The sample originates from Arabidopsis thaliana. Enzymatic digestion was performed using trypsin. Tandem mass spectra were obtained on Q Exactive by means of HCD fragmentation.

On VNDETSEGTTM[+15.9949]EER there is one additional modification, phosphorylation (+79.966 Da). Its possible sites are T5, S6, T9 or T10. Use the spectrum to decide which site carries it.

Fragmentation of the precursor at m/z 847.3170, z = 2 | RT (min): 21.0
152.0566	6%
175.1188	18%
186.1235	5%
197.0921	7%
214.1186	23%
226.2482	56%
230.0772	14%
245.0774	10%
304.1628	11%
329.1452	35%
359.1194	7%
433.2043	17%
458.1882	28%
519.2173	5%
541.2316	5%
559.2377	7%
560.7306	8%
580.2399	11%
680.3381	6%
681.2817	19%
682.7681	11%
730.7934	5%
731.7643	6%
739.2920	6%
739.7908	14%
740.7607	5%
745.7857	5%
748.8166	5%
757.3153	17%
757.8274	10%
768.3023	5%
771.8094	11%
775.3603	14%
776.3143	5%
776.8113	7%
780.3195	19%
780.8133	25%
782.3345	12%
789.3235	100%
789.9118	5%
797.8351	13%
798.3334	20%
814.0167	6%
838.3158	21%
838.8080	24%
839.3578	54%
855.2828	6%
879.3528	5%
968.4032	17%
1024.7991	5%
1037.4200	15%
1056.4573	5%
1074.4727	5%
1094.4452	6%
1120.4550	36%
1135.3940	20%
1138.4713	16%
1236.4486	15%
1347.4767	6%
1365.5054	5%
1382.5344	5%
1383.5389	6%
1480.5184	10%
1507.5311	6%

The ion evidence from b5 at 559.2377 and y9 at 1135.3940 matches a modified S6 and not a modification on T5. Fits S6, not T9: y6 at 782.3345, y7 at 839.3578 and y8 at 968.4032. The evidence from y5 at 681.2817, y7 at 839.3578 and y8 at 968.4032 fits S6 and not T10. It is on S6, making the peptide VNDETS[+79.9663]EGTTM[+15.9949]EER.

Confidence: 99%
Fragment annotation: y1 175.1188, y2 304.1628, y3 433.2043, y4 580.2399, y5 681.2817, y6 782.3345, y7 839.3578, y8 968.4032, y9 1135.3940, y10 1236.4486, y11 1365.5054, y12 1480.5184, y12++ 740.7607, b2 214.1186, b3 329.1452, b4 458.1882, b5 559.2377, b7 855.2828, y7-CH4SO 775.3603, y9-H3PO4 1037.4200, y9-H3PO4++ 519.2173, y10-H3PO4 1138.4713, y11-H2O 1347.4767, y12-H3PO4 1382.5344, y12-H2O++ 731.7643, b2-NH3 197.0921, b5-H2O 541.2316, a2 186.1235, precursor-H3PO4++ 798.3334, precursor-H2O++ 838.3158, precursor-NH3++ 838.8080, int ND 230.0772, int DE 245.0774, int NDE 359.1194, y12-H3PO4 13C 1383.5389